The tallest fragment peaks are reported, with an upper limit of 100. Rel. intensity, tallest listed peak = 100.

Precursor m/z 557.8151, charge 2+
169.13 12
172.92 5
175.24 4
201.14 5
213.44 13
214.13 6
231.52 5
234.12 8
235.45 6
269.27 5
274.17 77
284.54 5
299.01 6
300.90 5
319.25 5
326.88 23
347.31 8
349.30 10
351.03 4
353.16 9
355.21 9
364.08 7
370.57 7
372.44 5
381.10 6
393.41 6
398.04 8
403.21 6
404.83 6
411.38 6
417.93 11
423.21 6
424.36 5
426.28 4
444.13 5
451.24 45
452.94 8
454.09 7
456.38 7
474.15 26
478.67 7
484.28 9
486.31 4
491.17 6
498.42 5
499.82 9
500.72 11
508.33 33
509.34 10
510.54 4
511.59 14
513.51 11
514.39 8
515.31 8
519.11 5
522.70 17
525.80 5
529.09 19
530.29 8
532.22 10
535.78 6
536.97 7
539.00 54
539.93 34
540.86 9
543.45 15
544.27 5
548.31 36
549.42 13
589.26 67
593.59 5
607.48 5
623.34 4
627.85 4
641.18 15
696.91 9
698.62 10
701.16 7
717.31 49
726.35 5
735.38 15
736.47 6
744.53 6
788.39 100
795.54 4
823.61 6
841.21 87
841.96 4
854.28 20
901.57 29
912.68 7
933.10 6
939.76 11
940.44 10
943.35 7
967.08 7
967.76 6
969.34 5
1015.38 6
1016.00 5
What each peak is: y2 at 274.17; y3 at 403.21; y4 at 474.15; y5 at 589.26; y6 at 717.31; y7 at 788.39; y8 at 901.57; y8++ at 451.24; y9 at 1015.38; b2 at 214.13; b3 at 326.88; b4 at 398.04; b6 at 641.18; b8 at 841.21; b9 at 940.44; b4-NH3 at 381.10; b6-H2O at 623.34; y9++ or b5-H2O at 508.33
Top hit: VNIAKDAEVR
Posterior probability: 99%
Other contenders: nothing close
Modifications: none | Calculated mass: 1113.6142 Da | Matched intensity: 45% | Bond coverage: 9 of 9 | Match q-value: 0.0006 | Protein: Glucose-1-phosphate adenylyltransferase (C8U37_105120, A0A2T5IN24) | Measured neutral mass: 1113.616 Da

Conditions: Species: Trichococcus patagoniensis. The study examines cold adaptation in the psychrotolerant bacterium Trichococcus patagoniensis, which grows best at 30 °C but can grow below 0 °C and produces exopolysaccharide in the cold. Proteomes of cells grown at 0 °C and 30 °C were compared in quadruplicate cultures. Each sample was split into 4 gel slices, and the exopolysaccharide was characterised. Conditions of this sample: strain: DSM 18806T; material: cells; treatment: growth at 0 °C; extract: French press lysate, in-gel tryptic digest; fraction: gel slice c. Proteolysis: trypsin. Spectra from LTQ Orbitrap, fragmentation method CID. Fragments were measured at unit resolution, so match them within 0.5 m/z.